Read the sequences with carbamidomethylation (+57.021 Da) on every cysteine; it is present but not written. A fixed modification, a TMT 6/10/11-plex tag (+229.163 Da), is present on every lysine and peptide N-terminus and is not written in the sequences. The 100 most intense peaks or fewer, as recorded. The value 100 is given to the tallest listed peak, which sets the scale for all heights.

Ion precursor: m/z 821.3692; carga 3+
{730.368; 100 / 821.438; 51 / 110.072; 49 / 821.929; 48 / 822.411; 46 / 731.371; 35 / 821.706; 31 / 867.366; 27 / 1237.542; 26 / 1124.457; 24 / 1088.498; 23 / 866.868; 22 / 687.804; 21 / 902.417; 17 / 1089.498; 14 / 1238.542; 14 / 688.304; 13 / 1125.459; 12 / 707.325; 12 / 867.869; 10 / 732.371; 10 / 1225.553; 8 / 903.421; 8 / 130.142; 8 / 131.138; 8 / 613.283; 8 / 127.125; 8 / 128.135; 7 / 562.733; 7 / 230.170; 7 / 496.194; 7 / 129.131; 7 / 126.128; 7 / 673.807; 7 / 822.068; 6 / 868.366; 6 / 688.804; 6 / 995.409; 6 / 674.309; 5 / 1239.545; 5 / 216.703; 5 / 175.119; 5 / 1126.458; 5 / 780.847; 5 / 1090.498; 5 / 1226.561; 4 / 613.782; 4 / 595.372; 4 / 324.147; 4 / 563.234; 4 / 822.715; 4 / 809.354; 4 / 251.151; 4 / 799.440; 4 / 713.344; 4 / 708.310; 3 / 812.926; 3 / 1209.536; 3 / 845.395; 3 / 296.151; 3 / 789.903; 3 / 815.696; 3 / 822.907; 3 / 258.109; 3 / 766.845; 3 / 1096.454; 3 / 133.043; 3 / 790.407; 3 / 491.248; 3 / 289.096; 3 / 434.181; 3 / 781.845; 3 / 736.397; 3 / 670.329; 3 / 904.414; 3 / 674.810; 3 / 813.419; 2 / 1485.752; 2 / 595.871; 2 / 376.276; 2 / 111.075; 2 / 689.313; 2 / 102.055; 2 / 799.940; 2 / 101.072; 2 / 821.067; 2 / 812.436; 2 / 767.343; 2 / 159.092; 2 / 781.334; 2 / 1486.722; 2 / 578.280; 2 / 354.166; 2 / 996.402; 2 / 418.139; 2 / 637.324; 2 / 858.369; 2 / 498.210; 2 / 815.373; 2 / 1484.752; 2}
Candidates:
* TCSECQELHWGDPGLQCR (confidence 99%)
Mods: only the fixed ones | Elemental formula: C98[13C]4H157N30[15N]O34S3 | Theoretical neutral mass: 2461.0776 Da | Precursor error: +3.3 ppm | Intensity explained: 67% | Measured neutral mass: 2461.086 Da | Stretches of unproven order: T1-C2, C5-Q6, P13-C17
Fragment assignments: 730.368 = y6, 110.072 = imm. H, 731.371 = y6 iso1, 867.366 = b12++ iso1, 1237.542 = b8, 1124.457 = b7, 1088.498 = y9, 866.868 = b12++, 687.804 = b9++, 902.417 = y8, 1089.498 = y9 iso1, 1238.542 = b8 iso1, 688.304 = b9++ iso1, 1125.459 = b7 iso1, 707.325 = b4, 867.869 = b12++ iso2, 732.371 = y6 iso2, 1225.553 = y10, 903.421 = y8 iso1, 130.142 = reporter ion, 131.138 = reporter ion, 613.283 = y10++, 127.125 = reporter ion, 128.135 = reporter ion, 230.170 = cleaved tag, 496.194 = internal HWGD, 129.131 = reporter ion, 126.128 = reporter ion, 868.366 = b12++ iso3, 688.804 = b9++ iso2, 995.409 = b6, 1239.545 = b8 iso2, 175.119 = y1, 1126.458 = b7 iso2, 780.847 = b10++, 1090.498 = y9 iso2, 1226.561 = y10 iso1, 613.782 = y10++ iso1, 324.147 = internal HW, 809.354 = b11++, 251.151 = internal LH, 713.344 = y6-NH3, 845.395 = y7, 296.151 = internal HW-CO, 815.696 = prec-NH3+++, 258.109 = internal QE, 133.043 = imm. C(cam), 491.248 = b2, 289.096 = internal CQ, 111.075 = imm. H iso1, 102.055 = imm. E, 101.072 = imm. Q, 159.092 = imm. W, 578.280 = b3, 418.139 = internal ECQ

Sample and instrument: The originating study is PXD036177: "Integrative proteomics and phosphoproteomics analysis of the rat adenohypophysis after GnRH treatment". Organism: Rattus norvegicus. Sample details: material: adenohypophysis; multiplexed conditions: negative control and GnRH (gonadorelin) treated. Digestion of the proteins employed trypsin. Tandem mass spectra were obtained on Q Exactive HF by means of HCD fragmentation.